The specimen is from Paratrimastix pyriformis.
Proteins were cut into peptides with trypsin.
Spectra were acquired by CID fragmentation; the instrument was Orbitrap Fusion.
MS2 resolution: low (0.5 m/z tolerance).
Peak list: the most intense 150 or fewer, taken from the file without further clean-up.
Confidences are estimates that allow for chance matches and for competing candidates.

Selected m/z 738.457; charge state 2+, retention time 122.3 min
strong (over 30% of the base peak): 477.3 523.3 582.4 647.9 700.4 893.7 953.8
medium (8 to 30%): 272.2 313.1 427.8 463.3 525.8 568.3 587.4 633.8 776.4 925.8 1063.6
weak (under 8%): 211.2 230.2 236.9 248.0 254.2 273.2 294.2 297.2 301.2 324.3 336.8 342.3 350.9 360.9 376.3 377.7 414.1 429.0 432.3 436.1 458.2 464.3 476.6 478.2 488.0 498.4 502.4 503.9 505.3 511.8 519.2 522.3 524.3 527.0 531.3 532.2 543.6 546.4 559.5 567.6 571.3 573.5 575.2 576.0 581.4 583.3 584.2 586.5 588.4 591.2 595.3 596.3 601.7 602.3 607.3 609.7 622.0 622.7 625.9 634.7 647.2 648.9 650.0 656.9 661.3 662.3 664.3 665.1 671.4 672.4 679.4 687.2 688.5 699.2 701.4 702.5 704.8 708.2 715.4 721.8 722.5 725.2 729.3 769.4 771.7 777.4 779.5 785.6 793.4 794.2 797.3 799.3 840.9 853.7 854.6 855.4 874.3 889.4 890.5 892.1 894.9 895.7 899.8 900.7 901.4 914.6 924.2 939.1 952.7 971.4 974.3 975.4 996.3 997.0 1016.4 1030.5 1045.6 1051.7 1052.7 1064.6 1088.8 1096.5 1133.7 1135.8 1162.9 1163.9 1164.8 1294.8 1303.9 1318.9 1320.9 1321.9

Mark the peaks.
y2 313.1 | y4 523.3 | y7 776.4 | y8 889.4 | b1 587.4 | b2 700.4 | b4 854.6 | b4^2 427.8 | b5 953.8 | b5^2 477.3 | b6^2 525.8 | b7 1163.9 | b7^2 582.4 | b8^2 647.9 | a2 672.4 | y4+i 524.3 | b1+i 588.4 | b2+i 701.4 | y7+i 777.4 | b4+i 855.4 | y8+i 890.5 | b7+i 1164.8

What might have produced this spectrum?
[TMT6plex]-K[TMT6plex]IPGVPIMY [firm]

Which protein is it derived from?
rRNA-processing protein FCF1 (PAPYR_3658, A0ABQ8UU60), residues 168 to 176.

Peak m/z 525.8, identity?
What appears at m/z 525.8 is b6^2, namely the first 6 residues (KIPGVP), charge 2+.

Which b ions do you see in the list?
b1, b2, b4, b5, b6, b7 and b8.

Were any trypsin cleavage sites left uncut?
1 skipped, after K1.